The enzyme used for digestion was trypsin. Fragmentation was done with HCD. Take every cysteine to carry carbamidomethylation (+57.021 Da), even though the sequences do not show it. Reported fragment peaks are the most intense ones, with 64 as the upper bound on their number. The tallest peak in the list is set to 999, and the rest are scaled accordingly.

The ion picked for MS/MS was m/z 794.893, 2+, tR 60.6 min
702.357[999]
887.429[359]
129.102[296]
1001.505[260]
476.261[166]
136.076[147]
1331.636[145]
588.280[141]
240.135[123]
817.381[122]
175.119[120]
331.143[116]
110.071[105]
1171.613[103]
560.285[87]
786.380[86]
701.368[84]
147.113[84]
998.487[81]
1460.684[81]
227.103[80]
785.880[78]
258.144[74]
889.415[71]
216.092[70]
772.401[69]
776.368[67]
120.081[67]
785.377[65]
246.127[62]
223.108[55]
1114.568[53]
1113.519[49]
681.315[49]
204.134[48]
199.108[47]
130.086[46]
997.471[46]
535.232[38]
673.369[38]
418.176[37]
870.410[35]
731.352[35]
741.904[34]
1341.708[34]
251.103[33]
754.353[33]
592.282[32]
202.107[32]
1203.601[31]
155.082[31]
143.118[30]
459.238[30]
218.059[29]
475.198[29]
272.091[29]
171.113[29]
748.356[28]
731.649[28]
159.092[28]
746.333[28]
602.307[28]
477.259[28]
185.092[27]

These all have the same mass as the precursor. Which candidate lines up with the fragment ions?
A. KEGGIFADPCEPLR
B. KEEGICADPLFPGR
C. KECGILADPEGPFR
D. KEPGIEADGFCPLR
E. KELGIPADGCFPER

C fits best. Match counts for b and y ions: 4 for A, 6 for B, 16 for C, 4 for D and 4 for E.

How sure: 99%
What each peak is: 702.357 = y6+, 887.429 = b8+, 1001.505 = y9+, 476.261 = y4+, 1331.636 = y12+, 588.280 = b5+, 240.135 = b2-H2O+, 817.381 = y7+, 175.119 = y1+, 331.143 = internal CGI, 1171.613 = y11+, 560.285 = a5+, 786.380 = parent-NH3++, 701.368 = b6+, 1460.684 = y13+, 227.103 = internal PE, 785.880 = parent-H2O++, 258.144 = b2+, 772.401 = b7+, 120.081 = imm. F, 1113.519 = b10+, 199.108 = internal PE-CO, 673.369 = a6+, 418.176 = b3+, 870.410 = b8-NH3+, 155.082 = internal GP, 143.118 = internal GI-CO, 459.238 = y4-NH3+, 218.059 = internal CG, 475.198 = b4+, 171.113 = internal GI